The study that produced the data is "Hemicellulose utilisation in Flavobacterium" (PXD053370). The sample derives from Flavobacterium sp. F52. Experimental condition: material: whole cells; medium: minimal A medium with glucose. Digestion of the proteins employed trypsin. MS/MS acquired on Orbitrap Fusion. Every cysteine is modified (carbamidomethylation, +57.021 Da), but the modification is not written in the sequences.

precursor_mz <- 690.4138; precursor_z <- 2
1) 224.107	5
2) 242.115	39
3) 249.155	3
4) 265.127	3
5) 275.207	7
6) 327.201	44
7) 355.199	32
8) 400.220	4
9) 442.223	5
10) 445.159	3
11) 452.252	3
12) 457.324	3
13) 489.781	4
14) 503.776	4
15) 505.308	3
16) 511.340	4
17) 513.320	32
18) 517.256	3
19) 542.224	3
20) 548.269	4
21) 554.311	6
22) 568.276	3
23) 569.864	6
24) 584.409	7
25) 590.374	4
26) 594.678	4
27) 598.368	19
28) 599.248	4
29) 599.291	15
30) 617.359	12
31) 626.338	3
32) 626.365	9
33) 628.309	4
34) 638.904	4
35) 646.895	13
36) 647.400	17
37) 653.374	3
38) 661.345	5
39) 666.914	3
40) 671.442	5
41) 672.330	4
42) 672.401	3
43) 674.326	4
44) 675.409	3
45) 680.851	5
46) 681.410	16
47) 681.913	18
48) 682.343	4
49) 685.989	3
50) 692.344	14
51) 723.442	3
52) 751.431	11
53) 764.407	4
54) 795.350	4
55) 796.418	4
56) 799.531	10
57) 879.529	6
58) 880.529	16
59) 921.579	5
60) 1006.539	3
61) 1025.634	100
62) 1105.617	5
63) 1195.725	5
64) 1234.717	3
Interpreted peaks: 1025.634 y(9)+ | 327.201 a(4)+ | 242.115 b(3)+ | 513.320 y(9)++ | 355.199 b(4)+ | 598.368 y(11)++ | 681.913 p-NH3++ | 647.400 y(12)++ iso1 | 681.410 p-H2O++ | 646.895 y(12)++ | 617.359 b(12)++ | 275.207 y(2)+ | 569.864 y(10)++ | 224.107 b(3)-H2O+ | 1195.725 y(11)+ | 1105.617 b(11)+ | 764.407 b(8)-H2O+ | 452.252 b(5)+
Call: SPGIPDKSPIIKK - 99%
Mods: none
Share of listed intensity explained: 62%
Bond coverage: 7 of 12